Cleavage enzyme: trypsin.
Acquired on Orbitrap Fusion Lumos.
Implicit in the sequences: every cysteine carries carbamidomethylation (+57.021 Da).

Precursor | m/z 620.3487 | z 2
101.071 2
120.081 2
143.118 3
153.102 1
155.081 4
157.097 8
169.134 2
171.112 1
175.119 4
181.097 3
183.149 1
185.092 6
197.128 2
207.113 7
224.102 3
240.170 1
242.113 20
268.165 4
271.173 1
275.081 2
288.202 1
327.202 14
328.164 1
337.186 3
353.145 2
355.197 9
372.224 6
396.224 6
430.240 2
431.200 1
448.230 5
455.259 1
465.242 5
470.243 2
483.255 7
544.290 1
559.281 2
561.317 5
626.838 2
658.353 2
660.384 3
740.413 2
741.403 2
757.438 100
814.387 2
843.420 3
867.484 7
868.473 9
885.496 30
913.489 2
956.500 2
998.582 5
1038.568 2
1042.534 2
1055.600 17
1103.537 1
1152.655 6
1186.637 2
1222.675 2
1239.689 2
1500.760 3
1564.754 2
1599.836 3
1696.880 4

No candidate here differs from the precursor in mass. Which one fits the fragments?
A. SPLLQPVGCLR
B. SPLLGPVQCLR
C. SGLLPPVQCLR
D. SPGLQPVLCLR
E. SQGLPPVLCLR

It is D, SPGLQPVLCLR. Matches (b and y ions) = 6 for A, 6 for B, 4 for C, 14 for D and 8 for E.

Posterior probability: 99%
Ions assigned:
ion	m/z
immonium Q	101.071
internal GL-CO	143.118
internal PG	155.081
a2	157.097
internal PV-CO	169.134
internal GL	171.112
y1	175.119
b2	185.092
internal PV	197.128
b3-H2O	224.102
b3	242.113
internal PGL	268.165
y2-NH3	271.173
y2	288.202
a4	327.202
b4-H2O	337.186
b4	355.197
internal PGLQ	396.224
y3	448.230
a5	455.259
b5-H2O	465.242
internal PVLC	470.243
b5	483.255
y4-NH3	544.290
y4	561.317
y5	660.384
y6-NH3	740.413
y6	757.438
y7-NH3	868.473
y7	885.496
y8	998.582
y9-NH3	1038.568
y9	1055.600
y10	1152.655
parent	1239.689